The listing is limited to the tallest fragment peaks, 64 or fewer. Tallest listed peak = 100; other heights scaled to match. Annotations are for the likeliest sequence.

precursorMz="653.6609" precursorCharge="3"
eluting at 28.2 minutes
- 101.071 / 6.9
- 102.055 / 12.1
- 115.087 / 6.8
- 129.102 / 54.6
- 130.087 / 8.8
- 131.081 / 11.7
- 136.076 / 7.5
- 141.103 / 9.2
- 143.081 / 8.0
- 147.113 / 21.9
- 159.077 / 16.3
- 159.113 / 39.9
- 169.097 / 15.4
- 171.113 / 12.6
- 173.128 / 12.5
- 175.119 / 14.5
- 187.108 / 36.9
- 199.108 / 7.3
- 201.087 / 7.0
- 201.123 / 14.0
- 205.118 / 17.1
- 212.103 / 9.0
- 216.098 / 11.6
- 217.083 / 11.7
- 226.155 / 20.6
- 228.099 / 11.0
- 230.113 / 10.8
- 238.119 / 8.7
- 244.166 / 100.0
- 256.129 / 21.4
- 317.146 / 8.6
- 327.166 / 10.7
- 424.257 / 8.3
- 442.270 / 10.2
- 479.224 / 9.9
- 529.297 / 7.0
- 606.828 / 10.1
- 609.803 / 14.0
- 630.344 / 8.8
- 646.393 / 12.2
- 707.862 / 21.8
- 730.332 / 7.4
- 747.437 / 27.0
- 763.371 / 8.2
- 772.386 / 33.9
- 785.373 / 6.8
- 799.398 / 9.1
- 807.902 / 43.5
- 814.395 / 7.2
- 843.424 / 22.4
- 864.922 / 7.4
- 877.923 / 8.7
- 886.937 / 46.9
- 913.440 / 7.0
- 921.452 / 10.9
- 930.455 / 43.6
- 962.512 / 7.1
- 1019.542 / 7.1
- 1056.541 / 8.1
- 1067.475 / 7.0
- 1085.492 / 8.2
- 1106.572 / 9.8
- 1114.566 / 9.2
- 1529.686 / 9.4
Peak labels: 102.055 immonium E | 115.087 int(AA-CO) | 129.102 y1-H2O | 130.087 y1-NH3 | 131.081 int(SA-CO) | 143.081 int(AA) | 147.113 y1 | 159.077 int(SA) | 159.113 a2 | 169.097 b2-H2O | 171.113 int(PT-CO) | 173.128 int(VT-CO) | 187.108 b2 | 199.108 int(PT) | 201.087 int(AE) | 201.123 int(VT) | 212.103 int(SAA-H2O) | 217.083 int(ES) | 226.155 y2-H2O | 230.113 int(SAA) | 244.166 y2 | 256.129 b3-H2O | 317.146 int(SSAA) | 327.166 b4-H2O | 424.257 y4-H2O | 442.270 y4 | 529.297 y5 | 606.828 y11^2 | 630.344 y6 | 707.862 y13^2 | 763.371 y14-H2O^2 | 772.386 y14^2 | 799.398 y15-NH3^2 | 807.902 y15^2 | 843.424 y16^2 | 877.923 y17-H2O^2 | 886.937 y17^2 | 921.452 y18-H2O^2 | 930.455 y18^2 | 1056.541 y10
Candidates, best first:
#1 VSSAAESDRPVTETSPTPK, confident
Modifications: none
Theoretical neutral mass: 1957.9593 Da
Error: +0.8 ppm
From protein: Titin (clone 1.14, B7Z0I8)
Protein's organism: Drosophila melanogaster
Observed mass: 1957.961 Da
Order not fixed by the main ion series: S7-D8, P10-E13, P16-T17

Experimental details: The sample analysed here came from Drosophila melanogaster. enzyme=trypsin. Peptides were fragmented with HCD and the spectra were recorded on Q Exactive.